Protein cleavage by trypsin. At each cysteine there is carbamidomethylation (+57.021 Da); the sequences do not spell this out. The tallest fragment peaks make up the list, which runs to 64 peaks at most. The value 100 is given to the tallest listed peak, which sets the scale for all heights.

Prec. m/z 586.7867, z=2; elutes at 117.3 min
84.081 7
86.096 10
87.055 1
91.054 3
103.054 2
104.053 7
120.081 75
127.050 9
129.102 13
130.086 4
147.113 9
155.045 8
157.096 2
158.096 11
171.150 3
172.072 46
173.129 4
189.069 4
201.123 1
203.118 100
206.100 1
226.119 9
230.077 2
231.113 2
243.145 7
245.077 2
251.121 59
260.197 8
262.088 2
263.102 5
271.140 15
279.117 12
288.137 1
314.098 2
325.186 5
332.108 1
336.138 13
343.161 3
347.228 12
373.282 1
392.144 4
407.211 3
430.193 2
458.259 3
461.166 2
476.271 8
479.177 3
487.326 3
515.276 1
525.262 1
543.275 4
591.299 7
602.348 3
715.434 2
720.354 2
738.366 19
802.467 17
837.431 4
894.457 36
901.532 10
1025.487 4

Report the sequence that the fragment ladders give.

The 2+ precursor ion, m/z 586.7867, has neutral mass 1171.559 Da.

y ions in order from the C-terminus, measured from water plus a proton (19.018):
y1 147.113: +128.095 = K
y2 260.197: +113.084 = L/I
y3 347.228: +87.031 = S
y4 476.271: +129.043 = E
y5 591.299: +115.028 = D
y6 738.366: +147.067 = F
y7 837.431: +99.065 = V
y8 894.457: +57.026 = G
y9 1025.487: +131.030 = M
Remainder from the last y ion to MH+: 147.08 = F

b series, read from the N-terminus, beginning at a proton (1.007):
b2 279.117: +278.110 = maybe D + Y, or F + M; order not shown
b3 336.138: +57.021 = G

With a calculated mass of 1171.558 Da, FMGVFDESLK is the matched peptide. The mass differences alone cannot distinguish L from I.

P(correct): 99%
Peak annotations: 84.081 [K-NH3 immonium], 86.096 [L/I immonium], 104.053 [M immonium], 120.081 [F immonium], 129.102 [y1-H2O+], 130.086 [y1-NH3+], 147.113 [y1+], 157.096 [internal GV], 173.129 [internal SL-CO], 189.069 [internal MG], 201.123 [internal SL], 245.077 [internal DE], 251.121 [a2+], 260.197 [y2+], 263.102 [internal FD], 279.117 [b2+], 288.137 [internal MGV], 314.098 [internal DES-H2O], 332.108 [internal DES], 336.138 [b3+], 347.228 [y3+], 392.144 [internal FDE], 458.259 [y4-H2O+], 476.271 [y4+], 479.177 [internal FDES], 591.299 [y5+], 720.354 [y6-H2O+], 738.366 [y6+], 837.431 [y7+], 894.457 [y8+], 1025.487 [y9+]